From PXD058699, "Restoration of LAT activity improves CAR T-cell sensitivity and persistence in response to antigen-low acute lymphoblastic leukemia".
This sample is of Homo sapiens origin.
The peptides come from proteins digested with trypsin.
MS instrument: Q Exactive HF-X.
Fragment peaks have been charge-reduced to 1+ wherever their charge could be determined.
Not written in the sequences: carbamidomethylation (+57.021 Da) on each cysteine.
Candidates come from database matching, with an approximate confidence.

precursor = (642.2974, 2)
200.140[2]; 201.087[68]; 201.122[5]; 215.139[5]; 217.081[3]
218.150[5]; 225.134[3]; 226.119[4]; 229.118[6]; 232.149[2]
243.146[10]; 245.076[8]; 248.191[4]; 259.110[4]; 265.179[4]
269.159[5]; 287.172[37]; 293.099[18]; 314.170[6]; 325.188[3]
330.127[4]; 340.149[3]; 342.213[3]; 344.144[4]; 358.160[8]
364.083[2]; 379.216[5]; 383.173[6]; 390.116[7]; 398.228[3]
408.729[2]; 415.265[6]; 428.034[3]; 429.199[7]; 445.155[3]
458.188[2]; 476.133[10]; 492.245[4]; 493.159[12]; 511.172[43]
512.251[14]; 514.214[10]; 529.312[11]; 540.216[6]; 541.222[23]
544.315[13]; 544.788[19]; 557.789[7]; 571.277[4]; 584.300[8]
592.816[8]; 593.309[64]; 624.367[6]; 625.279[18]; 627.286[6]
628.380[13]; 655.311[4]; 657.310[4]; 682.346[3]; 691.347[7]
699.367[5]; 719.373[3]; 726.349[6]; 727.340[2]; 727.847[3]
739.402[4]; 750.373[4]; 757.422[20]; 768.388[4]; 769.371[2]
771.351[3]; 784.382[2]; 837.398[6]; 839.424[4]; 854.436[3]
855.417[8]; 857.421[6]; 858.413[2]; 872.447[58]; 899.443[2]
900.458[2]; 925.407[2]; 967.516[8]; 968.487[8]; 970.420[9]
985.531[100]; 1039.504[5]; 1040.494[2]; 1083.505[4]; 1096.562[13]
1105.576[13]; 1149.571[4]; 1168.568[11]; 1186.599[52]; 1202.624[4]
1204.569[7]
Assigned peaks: [(218.150, "y2+"), (627.286, "y5+"), (726.349, "y6+"), (970.420, "y8+"), (1083.505, "y9+"), (201.087, "b2+"), (314.170, "b3+"), (429.199, "b4+"), (657.310, "b6+"), (771.351, "b7+"), (899.443, "b8+"), (200.140, "y2-H2O+"), (201.122, "y2-NH3+"), (287.172, "y3-H3PO4+"), (415.265, "y4-H3PO4+"), (529.312, "y5-H3PO4+"), (628.380, "y6-H3PO4+"), (757.422, "y7-H3PO4+"), (837.398, "y7-H2O+"), (379.216, "y7-H3PO4++"), (872.447, "y8-H3PO4+"), (985.531, "y9-H3PO4+"), (557.789, "y10-H3PO4++"), (1039.504, "b10-H3PO4+"), (593.309, "precursor-H3PO4++"), (217.081, "int DE-CO"), (229.118, "int LD"), (243.146, "int NK"), (245.076, "int DE"), (340.149, "int ELD-H2O"), (342.213, "int VNK"), (344.144, "int DEV"), (358.160, "int ELD"), (458.188, "int DEVN")]
Likeliest peptide: AELDEVNKS(ph)AK (0.99)
Mods: phosphorylation on S9; Theoretical neutral mass: 1282.5806 Da; Mass error: -0.3 ppm; Cleavages seen: 8 of 10; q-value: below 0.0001